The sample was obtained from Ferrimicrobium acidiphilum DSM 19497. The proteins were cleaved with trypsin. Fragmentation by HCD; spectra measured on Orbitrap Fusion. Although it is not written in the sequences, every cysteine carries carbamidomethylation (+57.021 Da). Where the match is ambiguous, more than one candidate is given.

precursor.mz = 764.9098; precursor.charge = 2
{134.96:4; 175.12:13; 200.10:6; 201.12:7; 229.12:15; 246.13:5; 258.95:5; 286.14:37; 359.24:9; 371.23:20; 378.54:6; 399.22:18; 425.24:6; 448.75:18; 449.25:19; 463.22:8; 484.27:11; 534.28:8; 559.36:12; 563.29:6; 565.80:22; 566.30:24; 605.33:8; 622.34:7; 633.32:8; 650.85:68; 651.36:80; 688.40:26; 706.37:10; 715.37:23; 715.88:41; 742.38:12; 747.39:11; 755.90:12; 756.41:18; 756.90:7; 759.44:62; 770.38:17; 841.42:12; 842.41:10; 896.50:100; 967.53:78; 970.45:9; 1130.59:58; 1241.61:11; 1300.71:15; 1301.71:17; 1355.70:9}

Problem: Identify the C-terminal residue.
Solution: Residue: arginine (R).

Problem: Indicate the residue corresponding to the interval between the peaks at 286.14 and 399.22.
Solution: Spacing 113.08 -> leucine or isoleucine (L/I), residue mass 113.08.

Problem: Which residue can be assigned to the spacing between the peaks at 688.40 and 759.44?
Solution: A residue mass of 71.04, that of alanine (A), matches the observed gap of 71.04.

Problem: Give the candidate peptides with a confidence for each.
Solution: VEGLYAHAESIAIR
Confidence in the match: 99%
Alternative assignments: nothing close

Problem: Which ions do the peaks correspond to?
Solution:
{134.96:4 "?"; 175.12:13 "y1"; 200.10:6 "?"; 201.12:7 "a2"; 229.12:15 "b2"; 246.13:5 "?"; 258.95:5 "?"; 286.14:37 "b3"; 359.24:9 "y3"; 371.23:20 "a4"; 378.54:6 "?"; 399.22:18 "b4"; 425.24:6 "?"; 448.75:18 "y8++"; 449.25:19 "y8++ M+1"; 463.22:8 "internal-EGLY"; 484.27:11 "y9++"; 534.28:8 "?"; 559.36:12 "y5"; 563.29:6 "?"; 565.80:22 "y10++"; 566.30:24 "y10++ M+1"; 605.33:8 "a6"; 622.34:7 "y11++"; 633.32:8 "b6"; 650.85:68 "y12++"; 651.36:80 "y12++ M+1"; 688.40:26 "y6"; 706.37:10 "y13-H2O++"; 715.37:23 "y13++"; 715.88:41 "?"; 742.38:12 "a7"; 747.39:11 "?"; 755.90:12 "precursor-H2O++"; 756.41:18 "precursor-NH3++"; 756.90:7 "?"; 759.44:62 "y7"; 770.38:17 "b7"; 841.42:12 "b8"; 842.41:10 "?"; 896.50:100 "y8"; 967.53:78 "y9"; 970.45:9 "b9"; 1130.59:58 "y10"; 1241.61:11 "b12"; 1300.71:15 "y12"; 1301.71:17 "y12 M+1"; 1355.70:9 "?"}

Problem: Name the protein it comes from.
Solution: Histidinol dehydrogenase (hisD, A0A0D8FRQ7), residues 423 to 436.

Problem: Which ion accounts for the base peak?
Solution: You are looking at y8 at m/z 896.50, which corresponds to the last 8 residues (HAESIAIR), charge 1+.

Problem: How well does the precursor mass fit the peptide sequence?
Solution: Calculated m/z: 764.9095; error: +0.3 ppm.

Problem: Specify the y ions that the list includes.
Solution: y1, y3, y5, y6, y7, y8, y9, y10, y11, y12 and y13.